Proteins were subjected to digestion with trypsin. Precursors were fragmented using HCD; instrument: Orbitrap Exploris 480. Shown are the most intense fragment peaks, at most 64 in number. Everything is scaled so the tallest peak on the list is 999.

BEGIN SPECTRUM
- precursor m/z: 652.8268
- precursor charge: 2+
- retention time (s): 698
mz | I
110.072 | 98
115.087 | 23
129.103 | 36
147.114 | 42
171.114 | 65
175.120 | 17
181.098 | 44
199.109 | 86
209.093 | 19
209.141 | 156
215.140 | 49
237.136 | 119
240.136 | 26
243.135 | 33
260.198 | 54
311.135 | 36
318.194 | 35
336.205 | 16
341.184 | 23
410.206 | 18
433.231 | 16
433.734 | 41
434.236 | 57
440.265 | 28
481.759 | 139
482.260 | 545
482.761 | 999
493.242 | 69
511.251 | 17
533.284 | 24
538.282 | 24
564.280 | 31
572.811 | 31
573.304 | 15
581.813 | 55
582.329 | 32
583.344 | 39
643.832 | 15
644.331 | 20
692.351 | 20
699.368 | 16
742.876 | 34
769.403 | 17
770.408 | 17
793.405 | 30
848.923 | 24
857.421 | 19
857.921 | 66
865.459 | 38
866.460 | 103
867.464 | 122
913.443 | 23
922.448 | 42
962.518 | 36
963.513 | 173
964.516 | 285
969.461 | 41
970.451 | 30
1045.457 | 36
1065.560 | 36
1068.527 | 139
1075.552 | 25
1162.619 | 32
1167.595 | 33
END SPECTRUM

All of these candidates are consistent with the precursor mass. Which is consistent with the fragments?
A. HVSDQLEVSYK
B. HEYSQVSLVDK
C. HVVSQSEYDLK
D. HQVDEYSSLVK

C, sequence HVVSQSEYDLK.

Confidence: good
Marked peaks: {"110.072": "Imm-H", "129.103": "y_1-H2O+", "147.114": "y_1+", "209.141": "a_2+", "237.136": "b_2+", "260.198": "y_2+", "318.194": "b_3-H2O+", "336.205": "b_3+", "533.284": "b_5-H2O+", "643.832": "parent-H2O++", "644.331": "parent-H2O++ M+1", "969.461": "y_8+", "1045.457": "b_9+", "1068.527": "y_9+", "1167.595": "y_10+"}
Probably co-isolated: AAPTPPADAAPAPR [z=2] - y_1+ 175.120, b_3+ 240.136, b_4+ 341.184, y_4+ 440.265, y_9+ 865.459